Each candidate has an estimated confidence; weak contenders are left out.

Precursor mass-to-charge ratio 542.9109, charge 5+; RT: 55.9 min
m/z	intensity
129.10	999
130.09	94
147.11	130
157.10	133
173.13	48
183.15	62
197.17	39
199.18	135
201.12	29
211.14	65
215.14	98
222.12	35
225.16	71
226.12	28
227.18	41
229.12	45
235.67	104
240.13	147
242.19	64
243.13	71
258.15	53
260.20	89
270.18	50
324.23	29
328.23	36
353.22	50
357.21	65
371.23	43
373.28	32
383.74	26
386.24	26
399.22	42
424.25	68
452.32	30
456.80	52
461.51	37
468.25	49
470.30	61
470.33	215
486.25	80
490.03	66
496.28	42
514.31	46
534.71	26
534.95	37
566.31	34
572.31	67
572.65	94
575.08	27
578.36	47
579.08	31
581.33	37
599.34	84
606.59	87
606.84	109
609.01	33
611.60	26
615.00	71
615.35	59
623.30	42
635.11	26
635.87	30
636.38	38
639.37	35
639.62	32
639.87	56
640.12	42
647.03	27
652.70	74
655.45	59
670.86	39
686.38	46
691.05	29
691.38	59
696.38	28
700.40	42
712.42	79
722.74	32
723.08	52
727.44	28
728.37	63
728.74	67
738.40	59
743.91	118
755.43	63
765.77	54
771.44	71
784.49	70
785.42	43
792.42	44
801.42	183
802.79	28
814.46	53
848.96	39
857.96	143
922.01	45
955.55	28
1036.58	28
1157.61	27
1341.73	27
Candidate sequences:
- (+43.01)-LIEKLDIKLDSEDKDKEGKPLLK	0.99
PTMs: carbamylation on the N-terminus | Chemical formula: C120H208N30O40 | Theoretical neutral mass: 2709.5164 Da | Error: +0.6 ppm | Intensity explained: 71% | Cleavages seen: 21 of 22 | Organism: Homo sapiens | Stretches of unproven order: G18-K19
Interpreted peaks: a1 at 129.10, y1-NH3 at 130.09, y1 at 147.11, b1 at 157.10, int. PL-CO at 183.15, int. LL-CO at 199.18, int. LD-CO at 201.12, int. PL at 211.14, int. IE-CO at 215.14, int. LL at 227.18, int. LD at 229.12, y4^2 at 235.67, int. EK-H2O at 240.13, a2 at 242.19, int. IE at 243.13, int. EK at 258.15, y2 at 260.20, b2 at 270.18, int. PLL at 324.23, y6^2 at 328.23, int. KLD at 357.21, a3 at 371.23, y3 at 373.28, y7-H2O^2 at 383.74, b3 at 399.22, y11^3 at 424.25, y4-H2O at 452.32, y8^2 at 456.80, int. KLDI at 470.30, y4 at 470.33, int. EKLD at 486.25, y13^3 at 496.28, y9^2 at 514.31, y15^3 at 572.31, y15^3+i at 572.65, y10^2 at 578.36, y11^2 at 635.87, y17^3 at 652.70, y6 at 655.45, y18^3 at 691.05, y12-H2O^2 at 691.38, y12^2 at 700.40, a6 at 727.44, y19^3 at 728.74, b6-NH3 at 738.40, y13^2 at 743.91, b6 at 755.43, y20^3 at 771.44, y7 at 784.49, y14-H2O^2 at 792.42, y14^2 at 801.42, y21^3 at 814.46, y15-H2O^2 at 848.96, y15^2 at 857.96, y16^2 at 922.01

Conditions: The sample was prepared from Homo sapiens. Sample details: clinical group: histologically normal; time: fetal; material: ovary; extract: basic reversed-phase peptide fractionation; method: basic reversed-phase fractionation, LTQ Orbitrap Elite; fraction: 19. Proteolysis was carried out with trypsin. Precursors were fragmented using HCD.